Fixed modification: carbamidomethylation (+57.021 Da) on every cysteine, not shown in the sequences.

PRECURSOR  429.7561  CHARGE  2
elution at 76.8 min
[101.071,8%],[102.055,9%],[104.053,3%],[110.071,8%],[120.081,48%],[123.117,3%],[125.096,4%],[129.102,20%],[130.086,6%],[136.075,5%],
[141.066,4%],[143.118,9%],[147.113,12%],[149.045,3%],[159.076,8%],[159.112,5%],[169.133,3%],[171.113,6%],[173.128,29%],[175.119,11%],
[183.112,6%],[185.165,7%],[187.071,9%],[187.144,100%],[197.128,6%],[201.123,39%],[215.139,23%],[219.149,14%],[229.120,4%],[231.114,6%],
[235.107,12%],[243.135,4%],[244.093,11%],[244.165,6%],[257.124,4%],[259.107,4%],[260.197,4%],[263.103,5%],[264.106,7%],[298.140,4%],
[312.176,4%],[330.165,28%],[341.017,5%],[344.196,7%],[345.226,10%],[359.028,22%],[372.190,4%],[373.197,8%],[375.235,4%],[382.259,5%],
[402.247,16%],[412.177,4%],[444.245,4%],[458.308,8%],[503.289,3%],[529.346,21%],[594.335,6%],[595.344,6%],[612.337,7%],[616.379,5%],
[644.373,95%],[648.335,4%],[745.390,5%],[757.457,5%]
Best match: TLDALGLR (prob. 0.99)
Modifications: none; Calculated monoisotopic mass: 857.4971 Da; Share of listed intensity explained: 50%; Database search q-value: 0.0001; Precursor neutral mass: 857.498 Da; Order not shown by the fragments: G6-L7
Ion assignments:
- 187.14: a2
- 644.37: y6
- 201.12: int. LD-CO
- 330.17: b3
- 215.14: b2
- 529.35: y5
- 175.12: y1
- 345.23: y3
- 143.12: int. LG-CO
- 187.07: int. DA
- 458.31: y4
- 159.08: int. DA-CO
- 197.13: b2-H2O
- 171.11: int. LG
- 757.46: y7
- 229.12: int. LD

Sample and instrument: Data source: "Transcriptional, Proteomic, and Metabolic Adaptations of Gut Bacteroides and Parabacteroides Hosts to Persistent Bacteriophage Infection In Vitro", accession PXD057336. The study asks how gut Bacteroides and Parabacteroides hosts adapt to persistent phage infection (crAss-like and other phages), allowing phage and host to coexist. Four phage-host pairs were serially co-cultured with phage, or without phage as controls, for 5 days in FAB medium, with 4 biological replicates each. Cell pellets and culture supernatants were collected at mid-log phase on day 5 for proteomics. Peptides were generated by digestion with trypsin. The measurements used Orbitrap Exploris 480 as the mass spectrometer and HCD for fragmentation.